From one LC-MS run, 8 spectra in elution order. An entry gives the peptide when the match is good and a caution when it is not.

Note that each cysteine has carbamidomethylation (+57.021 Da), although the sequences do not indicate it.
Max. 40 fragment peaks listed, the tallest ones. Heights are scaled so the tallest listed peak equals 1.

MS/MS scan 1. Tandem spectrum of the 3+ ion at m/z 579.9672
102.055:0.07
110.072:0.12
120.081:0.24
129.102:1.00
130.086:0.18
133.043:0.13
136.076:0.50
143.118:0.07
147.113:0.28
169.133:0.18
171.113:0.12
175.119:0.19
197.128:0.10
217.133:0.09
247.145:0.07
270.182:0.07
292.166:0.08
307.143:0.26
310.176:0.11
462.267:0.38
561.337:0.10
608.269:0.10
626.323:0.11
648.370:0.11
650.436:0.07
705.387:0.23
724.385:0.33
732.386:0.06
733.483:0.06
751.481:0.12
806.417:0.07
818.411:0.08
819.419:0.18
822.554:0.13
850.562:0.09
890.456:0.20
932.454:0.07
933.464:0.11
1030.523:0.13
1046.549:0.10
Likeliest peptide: GTFRINENTGSVSVTR, probability 90%
Molecular formula: C72H120N24O26
Matched peaks: y1 175.119, y4 462.267, y5 561.337, y6 648.370, y7 705.387, b7 818.411, b8 932.454, imm(E) 102.055, imm(F) 120.081

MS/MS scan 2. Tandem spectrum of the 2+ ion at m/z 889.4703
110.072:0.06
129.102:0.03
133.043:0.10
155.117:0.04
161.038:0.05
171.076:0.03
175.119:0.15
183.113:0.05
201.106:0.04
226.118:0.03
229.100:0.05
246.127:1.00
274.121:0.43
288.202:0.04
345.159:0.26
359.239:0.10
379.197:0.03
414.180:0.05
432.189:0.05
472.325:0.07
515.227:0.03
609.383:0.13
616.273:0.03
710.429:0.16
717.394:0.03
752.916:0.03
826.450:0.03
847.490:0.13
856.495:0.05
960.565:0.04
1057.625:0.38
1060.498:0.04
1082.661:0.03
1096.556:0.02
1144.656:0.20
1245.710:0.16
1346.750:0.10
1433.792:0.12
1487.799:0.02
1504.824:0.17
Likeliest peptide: CIASTTSPLHTHLALR, probability 99%
Molecular formula: C76H128N24O23S
Matched peaks: y1 175.119, y2 288.202, y3 359.239, y4 472.325, y5 609.383, y6 710.429, y7 847.490, y8 960.565, y9 1057.625, y10 1144.656, y11 1245.710, y12 1346.750, y13 1433.792, y13^2+ 717.394, y14 1504.824, y14^2+ 752.916, b2 274.121, b3 345.159, b4 432.189, y14-17 1487.799, b4-18 414.180, b5-18 515.227, b6-18 616.273, a1 133.043, a2 246.127, imm(H) 110.072

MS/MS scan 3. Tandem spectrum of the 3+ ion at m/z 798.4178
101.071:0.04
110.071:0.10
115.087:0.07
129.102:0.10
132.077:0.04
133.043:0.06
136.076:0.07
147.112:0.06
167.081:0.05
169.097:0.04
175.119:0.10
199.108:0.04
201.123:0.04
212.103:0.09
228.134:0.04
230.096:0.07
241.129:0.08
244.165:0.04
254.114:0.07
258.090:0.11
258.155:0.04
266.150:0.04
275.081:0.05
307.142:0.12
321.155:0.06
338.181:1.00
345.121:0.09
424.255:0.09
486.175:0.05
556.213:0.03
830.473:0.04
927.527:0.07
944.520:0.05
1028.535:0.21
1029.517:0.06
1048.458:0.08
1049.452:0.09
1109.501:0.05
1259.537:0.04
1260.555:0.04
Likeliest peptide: TRVVSYRVPHNAAVQVYDYR, probability 60%
Matched peaks: y1 175.119, y2 338.181, b2 258.155, b18^2+ 1028.535, y2-17 321.155, b2-17 241.129, b8-17 944.520, VQ internal 228.134, imm(Q) 101.071, imm(H) 110.071, imm(Y) 136.076

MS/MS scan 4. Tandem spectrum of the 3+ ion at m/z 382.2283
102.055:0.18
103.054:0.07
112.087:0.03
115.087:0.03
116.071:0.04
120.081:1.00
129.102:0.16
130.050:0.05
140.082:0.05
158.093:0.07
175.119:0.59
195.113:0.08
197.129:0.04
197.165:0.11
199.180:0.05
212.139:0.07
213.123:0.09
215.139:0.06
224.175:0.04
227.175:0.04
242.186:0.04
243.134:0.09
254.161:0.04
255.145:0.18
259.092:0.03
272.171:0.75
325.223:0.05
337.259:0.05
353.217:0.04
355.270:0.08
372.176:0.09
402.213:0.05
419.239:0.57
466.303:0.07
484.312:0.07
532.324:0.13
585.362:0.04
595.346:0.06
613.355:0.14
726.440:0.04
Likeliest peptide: KLLEEIFPR, probability 99%
Molecular formula: C54H89N13O14
Matched peaks: y1 175.119, y2 272.171, y3 419.239, y4 532.324, b2 242.186, b3 355.270, b4 484.312, b5 613.355, b6 726.440, y1-17 158.093, y2-18 254.161, y2-17 255.145, y3-17 402.213, b2-18 224.175, b3-18 337.259, b4-18 466.303, b5-18 595.346, a5 585.362, LL-28 internal 199.180, LE-28 internal 215.139, LL internal 227.175, LE internal 243.134, EE internal 259.092, LEE internal 372.176, imm(E) 102.055, imm(R-17) 112.087, imm(F) 120.081

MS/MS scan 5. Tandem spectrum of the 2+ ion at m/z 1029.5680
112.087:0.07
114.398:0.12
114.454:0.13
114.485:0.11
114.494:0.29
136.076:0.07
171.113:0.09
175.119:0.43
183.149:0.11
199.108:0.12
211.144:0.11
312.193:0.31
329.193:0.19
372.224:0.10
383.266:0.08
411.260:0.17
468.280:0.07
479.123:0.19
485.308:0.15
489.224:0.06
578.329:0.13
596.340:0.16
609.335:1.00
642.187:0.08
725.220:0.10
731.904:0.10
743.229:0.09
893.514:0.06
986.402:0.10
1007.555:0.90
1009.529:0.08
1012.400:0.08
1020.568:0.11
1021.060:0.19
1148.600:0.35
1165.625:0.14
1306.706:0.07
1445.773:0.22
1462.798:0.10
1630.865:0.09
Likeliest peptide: TPIVGQPSIPGGPVRLCPGR, probability 90%
Molecular formula: C90H152N28O25S
Matched peaks: y1 175.119, y3 329.193, y4 489.224, y11 1165.625, y14 1462.798, y14^2+ 731.904, b2 199.108, b3 312.193, b4 411.260, b5 468.280, b6 596.340, b9 893.514, y11-17 1148.600, y14-17 1445.773, b6-18 578.329, a2 171.113, a4 383.266, parent-18^2+ 1020.568, parent-17^2+ 1021.060, PI-28 internal 183.149, PI internal 211.144, imm(R-17) 112.087

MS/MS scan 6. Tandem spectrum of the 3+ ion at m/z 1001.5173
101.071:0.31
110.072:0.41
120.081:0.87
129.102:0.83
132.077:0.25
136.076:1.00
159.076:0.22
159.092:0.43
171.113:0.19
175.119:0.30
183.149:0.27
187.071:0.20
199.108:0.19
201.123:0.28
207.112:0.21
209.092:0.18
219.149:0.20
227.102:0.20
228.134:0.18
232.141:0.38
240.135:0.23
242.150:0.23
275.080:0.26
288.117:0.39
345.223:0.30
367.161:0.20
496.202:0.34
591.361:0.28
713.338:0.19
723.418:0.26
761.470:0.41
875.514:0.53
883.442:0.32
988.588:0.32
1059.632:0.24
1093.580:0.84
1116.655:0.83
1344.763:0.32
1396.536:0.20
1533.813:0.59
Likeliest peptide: EPTGESSGLQLLEKPELTPLGIFYNNR, probability 60%
Matched peaks: y1 175.119, y5 713.338, y7 883.442, y9 1093.580, y13 1533.813, b2 227.102, b2-18 209.092, b4-18 367.161, b5-18 496.202, a2 199.108, TGE internal 288.117, imm(Q) 101.071, imm(F) 120.081, imm(Y) 136.076
Looks chimeric with: NCGSFTREEADEYVDIGALNGIFVLGR (3+, m/z 1001.48): y2 232.141, b2 275.080, y3 345.223, y5 591.361, y7 761.470, y8 875.514, y9 988.588, y10 1059.632, y11 1116.655, y13 1344.763, b12 1396.536

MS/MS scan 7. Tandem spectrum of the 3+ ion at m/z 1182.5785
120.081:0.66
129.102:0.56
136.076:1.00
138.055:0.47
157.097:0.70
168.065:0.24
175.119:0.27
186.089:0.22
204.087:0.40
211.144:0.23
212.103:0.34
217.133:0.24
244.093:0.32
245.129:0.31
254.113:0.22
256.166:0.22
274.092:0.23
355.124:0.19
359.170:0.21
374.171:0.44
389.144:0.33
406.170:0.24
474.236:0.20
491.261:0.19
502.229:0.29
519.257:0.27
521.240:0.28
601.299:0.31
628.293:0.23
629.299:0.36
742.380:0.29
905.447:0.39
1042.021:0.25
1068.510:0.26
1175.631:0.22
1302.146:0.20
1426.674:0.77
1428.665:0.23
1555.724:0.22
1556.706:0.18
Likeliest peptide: ANYGLVEPVPFEFPPMSAHWTPEALAAFDLTK, probability 60%
Matched peaks: y11 1175.631, y19^2+ 1042.021, y23^2+ 1302.146, b2 186.089, b4 406.170, b5 519.257, b26^2+ 1426.674, y1-18 129.102, b4-17 389.144, b5-17 502.229, b6-17 601.299, a5 491.261, ALA internal 256.166, PFE internal 374.171, PFEF internal 521.240, imm(F) 120.081, imm(Y) 136.076

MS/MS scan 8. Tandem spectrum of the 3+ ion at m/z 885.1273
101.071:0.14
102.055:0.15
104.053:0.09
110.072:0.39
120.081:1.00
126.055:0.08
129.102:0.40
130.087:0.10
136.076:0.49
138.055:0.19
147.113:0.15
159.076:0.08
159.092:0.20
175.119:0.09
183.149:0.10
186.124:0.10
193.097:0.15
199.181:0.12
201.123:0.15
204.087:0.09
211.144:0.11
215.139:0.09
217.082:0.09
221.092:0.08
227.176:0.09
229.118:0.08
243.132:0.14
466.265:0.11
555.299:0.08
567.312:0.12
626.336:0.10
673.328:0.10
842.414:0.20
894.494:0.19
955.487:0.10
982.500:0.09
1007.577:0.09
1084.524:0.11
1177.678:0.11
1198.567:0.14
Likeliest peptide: RGNNIASELENFMGLIEVVTGYVK, probability 99%
Molecular formula: C117H189N31O37S
Matched peaks: y1 147.113, y4 466.265, y5 567.312, y8 894.494, y9 1007.577, y11 1177.678, b5 555.299, b6 626.336, b8 842.414, b9 955.487, b10 1084.524, b11 1198.567, b12^2+ 673.328, y1-18 129.102, y1-17 130.087, AS internal 159.076, GY-28 internal 193.097, LI-28 internal 199.181, VT internal 201.123, EL-28 internal 215.139, SE internal 217.082, GY internal 221.092, LI internal 227.176, EV internal 229.118, EL internal 243.132, imm(E) 102.055, imm(M) 104.053, imm(F) 120.081, imm(Y) 136.076

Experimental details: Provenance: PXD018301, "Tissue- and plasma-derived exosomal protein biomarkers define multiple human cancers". Species in the dataset: Homo sapiens and Mus musculus. The sample: strain: Pan02 (pancreatic cancer cell line); material: exosomes from cell culture supernatant; extract: sequential ultracentrifugation, tryptic digest. The digest was prepared with trypsin. Note that fragmentation was by HCD.